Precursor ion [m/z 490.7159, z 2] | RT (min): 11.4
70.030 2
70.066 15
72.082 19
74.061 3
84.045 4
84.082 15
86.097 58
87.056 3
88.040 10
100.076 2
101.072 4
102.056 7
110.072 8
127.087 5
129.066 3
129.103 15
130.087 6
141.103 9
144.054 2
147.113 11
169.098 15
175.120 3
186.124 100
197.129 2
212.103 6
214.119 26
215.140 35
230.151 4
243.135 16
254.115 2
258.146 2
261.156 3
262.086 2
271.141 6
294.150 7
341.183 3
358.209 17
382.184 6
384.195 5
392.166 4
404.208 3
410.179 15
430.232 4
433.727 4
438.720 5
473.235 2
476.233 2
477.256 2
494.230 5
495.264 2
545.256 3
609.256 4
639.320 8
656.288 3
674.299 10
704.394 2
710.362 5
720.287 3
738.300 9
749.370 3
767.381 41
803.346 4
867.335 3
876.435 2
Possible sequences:
* LEEDAEM[+15.9949]K | 0.99
Formula: C39H65N9O18S; Precursor mass error: +0.4 ppm; Cleavages seen: 6 of 7; Order taken from the database: A5-E6
Fragment assignments: 147.11 -> y1, 294.15 -> y2, 494.23 -> y4, 609.26 -> y5, 738.30 -> y6, 867.34 -> y7, 243.14 -> b2, 129.10 -> y1-H2O, 130.09 -> y1-NH3, 230.15 -> y2-CH4SO, 430.23 -> y4-CH4SO, 545.26 -> y5-CH4SO, 674.30 -> y6-CH4SO, 720.29 -> y6-H2O, 803.35 -> y7-CH4SO, 215.14 -> a2, 84.05 -> E-H2O immonium, 84.08 -> K-NH3 immonium, 86.10 -> L/I immonium, 88.04 -> D immonium, 102.06 -> E immonium

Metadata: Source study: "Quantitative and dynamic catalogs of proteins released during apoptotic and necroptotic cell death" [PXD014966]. Source species: Homo sapiens. Sample conditions: treatment: vehicle (DMSO); time: 7 h; method: label-free. Proteins were digested with trypsin. Fragmented using HCD.